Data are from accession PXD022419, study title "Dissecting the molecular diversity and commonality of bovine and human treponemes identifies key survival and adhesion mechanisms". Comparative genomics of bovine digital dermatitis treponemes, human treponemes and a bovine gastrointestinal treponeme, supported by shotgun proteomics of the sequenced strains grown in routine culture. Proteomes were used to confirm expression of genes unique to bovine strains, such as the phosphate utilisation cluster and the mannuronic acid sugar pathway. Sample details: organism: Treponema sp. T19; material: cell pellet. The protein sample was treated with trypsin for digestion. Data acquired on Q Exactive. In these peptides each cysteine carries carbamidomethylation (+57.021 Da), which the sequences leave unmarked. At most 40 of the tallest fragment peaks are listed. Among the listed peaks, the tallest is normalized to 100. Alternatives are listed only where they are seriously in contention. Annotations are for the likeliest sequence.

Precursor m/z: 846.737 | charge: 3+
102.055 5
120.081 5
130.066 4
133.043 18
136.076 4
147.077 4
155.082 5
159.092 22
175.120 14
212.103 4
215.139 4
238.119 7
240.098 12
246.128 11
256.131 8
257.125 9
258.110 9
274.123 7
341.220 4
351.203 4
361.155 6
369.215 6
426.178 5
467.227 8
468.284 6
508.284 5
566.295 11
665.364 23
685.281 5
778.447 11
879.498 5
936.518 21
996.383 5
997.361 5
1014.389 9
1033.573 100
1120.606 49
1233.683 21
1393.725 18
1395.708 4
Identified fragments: 102.055 [a(1)] | 133.043 [immonium C(cam)] | 136.076 [immonium Y] | 155.082 [internal PG] | 159.092 [immonium W] | 175.120 [y(1)] | 215.139 [internal TL] | 238.119 [internal PGT-18] | 240.098 [b(2)-18] | 246.128 [internal LC-28] | 256.131 [internal PGT] | 258.110 [b(2)] | 274.123 [internal LC] | 361.155 [internal CIS] | 369.215 [internal PGTI] | 426.178 [b(3)-18] | 467.227 [y(3)] | 468.284 [internal PGTIV] | 508.284 [y(9)-18^2+] | 566.295 [y(4)] | 665.364 [y(5)] | 778.447 [y(6)] | 879.498 [y(7)] | 936.518 [y(8)] | 1014.389 [b(9)-18] | 1033.573 [y(9)] | 1120.606 [y(10)] | 1233.683 [y(11)] | 1393.725 [y(12)]
Possible identities:
1) EQWNDGSNTLCISPGTIVVYER | 99%
Molecular formula: C109H168N30O38S | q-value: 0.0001 | Source protein: Arginine deiminase (arcA, A0AA87TEY8) | Position in protein: 346-367 | Precursor neutral mass: 2537.189 Da | Stretches of unproven order: E1-Q2, W3-L10, Y20-E21